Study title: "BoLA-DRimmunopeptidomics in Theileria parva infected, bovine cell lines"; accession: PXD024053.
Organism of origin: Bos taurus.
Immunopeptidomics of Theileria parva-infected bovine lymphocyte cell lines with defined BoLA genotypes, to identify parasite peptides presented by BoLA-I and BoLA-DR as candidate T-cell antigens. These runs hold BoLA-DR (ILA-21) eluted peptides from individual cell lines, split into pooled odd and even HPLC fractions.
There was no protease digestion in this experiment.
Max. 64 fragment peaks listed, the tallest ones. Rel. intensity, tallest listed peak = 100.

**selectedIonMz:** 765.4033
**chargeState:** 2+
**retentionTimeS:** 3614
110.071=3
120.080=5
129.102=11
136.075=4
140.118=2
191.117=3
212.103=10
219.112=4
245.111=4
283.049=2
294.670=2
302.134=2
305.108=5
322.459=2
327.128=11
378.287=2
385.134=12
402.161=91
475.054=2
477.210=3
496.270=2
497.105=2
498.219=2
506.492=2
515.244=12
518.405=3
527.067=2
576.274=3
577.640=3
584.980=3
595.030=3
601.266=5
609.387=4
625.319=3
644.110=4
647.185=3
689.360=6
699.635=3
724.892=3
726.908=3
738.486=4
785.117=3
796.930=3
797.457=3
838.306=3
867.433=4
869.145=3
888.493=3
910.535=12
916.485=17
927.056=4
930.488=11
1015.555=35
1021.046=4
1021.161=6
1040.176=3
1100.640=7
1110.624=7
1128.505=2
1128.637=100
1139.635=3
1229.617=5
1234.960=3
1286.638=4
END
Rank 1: FAGDGKLGGIVLPNDG, 99%
Mods: none; Molecular formula: C68H108N18O22; Calculated monoisotopic mass: 1528.7886 Da; Mass error: +2.3 ppm; Share of listed intensity explained: 67%; Observed mass: 1528.792 Da; Stretches of unproven order: F1-A2, G3-D4, G5-K6, G8-I10, N14-G16
Assigned peaks: F immonium (120.080), a2 (191.117), int(PN) (212.103), b2 (219.112), y3 (305.108), int(PND) (327.128), y4-NH3 (385.134), y4 (402.161), y5-NH3 (498.219), y5 (515.244), b6 (576.274), b7 (689.360), a10 (888.493), b10 (916.485), b11 (1015.555), a12 (1100.640), b12-H2O (1110.624), b12 (1128.637), y12 (1139.635)
Probably mixed in: TPM[Oxidation]LMRALPMAGPE [z=2] - y2 (245.111), y3 (302.134), y6 (601.266), b8 (930.488), b11 (1229.617), b12 (1286.638)